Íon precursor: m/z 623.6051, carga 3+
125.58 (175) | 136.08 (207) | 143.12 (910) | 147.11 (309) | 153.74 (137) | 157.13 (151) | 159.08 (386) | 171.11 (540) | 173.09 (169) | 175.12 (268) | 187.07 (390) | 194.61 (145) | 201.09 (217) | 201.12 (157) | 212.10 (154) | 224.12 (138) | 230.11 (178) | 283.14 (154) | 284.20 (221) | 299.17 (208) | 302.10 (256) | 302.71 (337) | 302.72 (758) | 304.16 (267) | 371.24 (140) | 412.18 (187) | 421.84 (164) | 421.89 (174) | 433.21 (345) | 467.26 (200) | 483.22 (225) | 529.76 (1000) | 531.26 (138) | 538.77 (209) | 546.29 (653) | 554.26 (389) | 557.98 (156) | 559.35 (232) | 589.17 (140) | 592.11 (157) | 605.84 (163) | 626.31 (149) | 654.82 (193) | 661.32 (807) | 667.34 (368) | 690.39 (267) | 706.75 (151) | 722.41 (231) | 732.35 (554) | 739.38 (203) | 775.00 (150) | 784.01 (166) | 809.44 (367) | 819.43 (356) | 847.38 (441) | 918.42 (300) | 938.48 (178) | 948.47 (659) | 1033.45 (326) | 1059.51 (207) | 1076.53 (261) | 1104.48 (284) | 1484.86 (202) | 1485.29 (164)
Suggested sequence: AEAAAS[Phospho]ALADADADLEER 0.99
Elemental formula: C72H118N21O35P
Explained intensity: 32%
From protein: Charged multivesicular body protein 2a (CHMP2A, O43633)
Residues: 198-215
Species: Homo sapiens
Order not shown by the fragments: A1-E2, A3-L8
Assignments: 175.12: y1 | 304.16: y2 | 433.21: y3 | 546.29: y4 | 661.32: y5 | 732.35: y6 | 847.38: y7 | 918.42: y8 | 1033.45: y9 | 1104.48: y10 | 201.09: b2 | 483.22: b6-H3PO4 | 554.26: b7-H3PO4 | 667.34: b8-H3PO4 | 173.09: a2 | 302.10: DAD internal

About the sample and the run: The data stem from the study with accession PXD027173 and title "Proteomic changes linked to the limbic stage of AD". Species: Homo sapiens. Experimental condition: material: brain tissue, perirhinal cortex; clinical group: Alzheimer's disease (Braak stage III-IV); extract: Fe(III)-IMAC phosphopeptide enrichment. Protein cleavage by trypsin. Data were collected with HCD fragmentation on Q Exactive HF.